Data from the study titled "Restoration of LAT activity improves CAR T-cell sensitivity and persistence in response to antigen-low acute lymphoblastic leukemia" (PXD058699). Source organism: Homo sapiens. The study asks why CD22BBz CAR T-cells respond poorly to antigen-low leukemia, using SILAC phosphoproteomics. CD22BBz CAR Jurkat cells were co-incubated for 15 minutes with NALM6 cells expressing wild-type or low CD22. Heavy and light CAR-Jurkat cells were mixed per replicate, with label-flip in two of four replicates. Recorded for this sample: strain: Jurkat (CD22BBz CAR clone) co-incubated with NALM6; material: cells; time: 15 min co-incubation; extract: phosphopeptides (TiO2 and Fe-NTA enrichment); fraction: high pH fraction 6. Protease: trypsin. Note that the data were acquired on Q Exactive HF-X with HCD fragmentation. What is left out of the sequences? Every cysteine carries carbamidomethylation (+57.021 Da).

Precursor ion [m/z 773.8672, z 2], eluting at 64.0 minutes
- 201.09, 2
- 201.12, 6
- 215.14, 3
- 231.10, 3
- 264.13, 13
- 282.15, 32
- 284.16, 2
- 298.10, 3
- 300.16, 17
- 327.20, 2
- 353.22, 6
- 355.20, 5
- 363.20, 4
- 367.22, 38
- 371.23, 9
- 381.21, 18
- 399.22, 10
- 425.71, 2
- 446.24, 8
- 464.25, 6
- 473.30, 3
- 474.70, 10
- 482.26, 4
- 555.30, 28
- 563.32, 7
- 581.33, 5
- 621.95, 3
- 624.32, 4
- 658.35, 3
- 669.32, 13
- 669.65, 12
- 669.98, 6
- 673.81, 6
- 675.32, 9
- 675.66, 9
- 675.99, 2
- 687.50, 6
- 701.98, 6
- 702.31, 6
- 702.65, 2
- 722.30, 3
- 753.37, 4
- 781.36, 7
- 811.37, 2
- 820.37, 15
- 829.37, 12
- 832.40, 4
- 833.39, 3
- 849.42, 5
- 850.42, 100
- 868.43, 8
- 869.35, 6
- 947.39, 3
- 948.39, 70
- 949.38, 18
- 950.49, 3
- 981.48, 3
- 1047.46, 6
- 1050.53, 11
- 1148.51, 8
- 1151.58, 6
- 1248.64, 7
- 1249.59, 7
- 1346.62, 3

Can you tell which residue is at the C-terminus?
The residue is arginine (R).

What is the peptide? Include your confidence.
SLPTTVPES(ph)PNYR(+6) (99%)

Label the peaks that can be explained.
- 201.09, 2 [n/a]
- 201.12, 6 [b2]
- 215.14, 3 [n/a]
- 231.10, 3 [n/a]
- 264.13, 13 [n/a]
- 282.15, 32 [internal-PTT-H2O]
- 284.16, 2 [n/a]
- 298.10, 3 [n/a]
- 300.16, 17 [internal-PTT]
- 327.20, 2 [n/a]
- 353.22, 6 [n/a]
- 355.20, 5 [n/a]
- 363.20, 4 [n/a]
- 367.22, 38 [n/a]
- 371.23, 9 [a4]
- 381.21, 18 [b4-H2O]
- 399.22, 10 [b4]
- 425.71, 2 [y7-H3PO4++]
- 446.24, 8 [n/a]
- 464.25, 6 [n/a]
- 473.30, 3 [n/a]
- 474.70, 10 [y7++]
- 482.26, 4 [b5-H2O]
- 555.30, 28 [y4]
- 563.32, 7 [n/a]
- 581.33, 5 [b6-H2O]
- 621.95, 3 [n/a]
- 624.32, 4 [y5-H3PO4]
- 658.35, 3 [n/a]
- 669.32, 13 [n/a]
- 669.65, 12 [n/a]
- 669.98, 6 [n/a]
- 673.81, 6 [y11++]
- 675.32, 9 [n/a]
- 675.66, 9 [n/a]
- 675.99, 2 [n/a]
- 687.50, 6 [n/a]
- 701.98, 6 [n/a]
- 702.31, 6 [n/a]
- 702.65, 2 [n/a]
- 722.30, 3 [y5]
- 753.37, 4 [y6-H3PO4]
- 781.36, 7 [n/a]
- 811.37, 2 [n/a]
- 820.37, 15 [n/a]
- 829.37, 12 [n/a]
- 832.40, 4 [n/a]
- 833.39, 3 [n/a]
- 849.42, 5 [n/a]
- 850.42, 100 [y7-H3PO4]
- 868.43, 8 [n/a]
- 869.35, 6 [n/a]
- 947.39, 3 [n/a]
- 948.39, 70 [y7]
- 949.38, 18 [n/a]
- 950.49, 3 [n/a]
- 981.48, 3 [n/a]
- 1047.46, 6 [y8]
- 1050.53, 11 [y9-H3PO4]
- 1148.51, 8 [y9]
- 1151.58, 6 [y10-H3PO4]
- 1248.64, 7 [y11-H3PO4]
- 1249.59, 7 [n/a]
- 1346.62, 3 [y11]

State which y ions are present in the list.
y4, y5, y7, y8, y9 and y11.

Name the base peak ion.
The peak at m/z 850.42 comes from y7-H3PO4, that is, the last 7 residues (PESPNYR), charge 1+ after loss of phosphoric acid.

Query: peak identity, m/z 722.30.
mz=722.30; ion=y5; description=the last 5 residues (SPNYR), charge 1+

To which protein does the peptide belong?
La-related protein 1 (LARP1, Q6PKG0), residues 766 to 778.